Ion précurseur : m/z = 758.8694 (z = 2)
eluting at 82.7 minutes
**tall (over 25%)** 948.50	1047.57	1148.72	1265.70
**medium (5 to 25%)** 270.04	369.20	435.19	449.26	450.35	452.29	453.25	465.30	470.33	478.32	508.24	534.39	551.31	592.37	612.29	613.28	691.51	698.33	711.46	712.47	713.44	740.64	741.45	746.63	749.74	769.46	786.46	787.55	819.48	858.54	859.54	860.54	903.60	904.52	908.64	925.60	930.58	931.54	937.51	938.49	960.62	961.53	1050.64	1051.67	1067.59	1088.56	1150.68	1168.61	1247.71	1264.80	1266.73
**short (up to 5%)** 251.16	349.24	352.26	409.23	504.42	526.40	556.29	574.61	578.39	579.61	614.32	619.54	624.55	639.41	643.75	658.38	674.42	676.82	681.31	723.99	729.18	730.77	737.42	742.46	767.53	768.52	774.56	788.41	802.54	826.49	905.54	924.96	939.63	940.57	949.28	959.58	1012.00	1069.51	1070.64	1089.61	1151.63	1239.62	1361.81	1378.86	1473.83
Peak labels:
ion	m/z
y3	349.24
b3-NH3	352.26
b3	369.20
b4-H2O	452.29
b4	470.33
y4	478.32
b5-H2O	551.31
y5	592.37
y6-NH3	674.42
b6-NH3	681.31
y6	691.51
b6	698.33
prec-H2O²⁺	749.74
y7-NH3	802.54
y7	819.48
b7	826.49
b8	925.60
y8-H2O	930.58
y8-NH3	931.54
y8	948.50
y9	1047.57
y10	1148.72
b10-H2O	1150.68
b10	1168.61
b11	1239.62
y11	1247.71
Candidate sequences: {"(+26.02)-QDVTVEQVNEAMK": "85%"}
Mods: an acetaldehyde adduct on the N-terminus
Theoretical neutral mass: 1515.7239 Da
Precursor mass error: +0.2 ppm
Intensity explained: 46%
Bond coverage: 10 of 12
Neutral mass: 1515.724 Da
Order taken from the database: Q1-D2, M12-K13

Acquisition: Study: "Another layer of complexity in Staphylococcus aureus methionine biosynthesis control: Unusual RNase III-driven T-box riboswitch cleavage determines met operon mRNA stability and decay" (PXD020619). Species of origin: Staphylococcus aureus subsp. aureus str. Newman. The protease here was trypsin. Fragmentation mode: CID. Low-resolution MS/MS; allow 0.5 m/z on fragment masses.